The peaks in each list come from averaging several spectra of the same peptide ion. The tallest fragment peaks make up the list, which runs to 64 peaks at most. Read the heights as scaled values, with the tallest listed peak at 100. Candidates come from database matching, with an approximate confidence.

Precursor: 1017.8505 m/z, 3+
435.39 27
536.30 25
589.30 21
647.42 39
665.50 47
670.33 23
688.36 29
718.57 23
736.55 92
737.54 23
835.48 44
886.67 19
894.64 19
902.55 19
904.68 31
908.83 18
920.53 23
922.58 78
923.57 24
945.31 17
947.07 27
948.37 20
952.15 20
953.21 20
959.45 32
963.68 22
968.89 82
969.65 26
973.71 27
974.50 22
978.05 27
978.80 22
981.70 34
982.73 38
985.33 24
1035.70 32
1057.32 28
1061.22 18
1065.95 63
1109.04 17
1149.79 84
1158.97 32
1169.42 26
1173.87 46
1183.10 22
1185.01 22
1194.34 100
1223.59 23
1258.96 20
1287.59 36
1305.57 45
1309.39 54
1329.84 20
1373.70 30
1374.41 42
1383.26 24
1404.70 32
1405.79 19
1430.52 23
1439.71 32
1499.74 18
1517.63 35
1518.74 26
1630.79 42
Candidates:
1. SQDEEVGDGTTSVVILSGELLSVAETFLR	99%
Formula: C131H215N33O50
Share of listed intensity explained: 54%
Bonds covered: 14 of 28
Order taken from the database: S1-E5, G7-V13, S17-L20, F27-L28
Peak assignments: 435.39 = y3 | 536.30 = y4 | 665.50 = y5 | 736.55 = y6 | 835.48 = y7 | 922.58 = y8 | 1035.70 = y9 | 1183.10 = y23²⁺ | 589.30 = b5 | 688.36 = b6 | 1305.57 = b13 | 1404.70 = b14 | 1517.63 = b15 | 1630.79 = b16 | 1065.95 = b21²⁺ | 1109.04 = b22²⁺ | 1158.97 = b23²⁺ | 1194.34 = b24²⁺ | 1258.96 = b25²⁺ | 1309.39 = b26²⁺ | 1439.71 = b28²⁺ | 670.33 = b6-H2O | 1499.74 = b15-H2O | 1149.79 = b23-H2O²⁺ | 1373.70 = b27-H2O²⁺ | 1430.52 = b28-H2O²⁺ | 737.54 = y6 isotope | 1405.79 = b14 isotope | 1518.74 = b15 isotope

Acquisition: Material from Plasmodium falciparum was analysed. Which fragmentation method? CID. Fragment masses are of low resolution, good to about 0.5 m/z.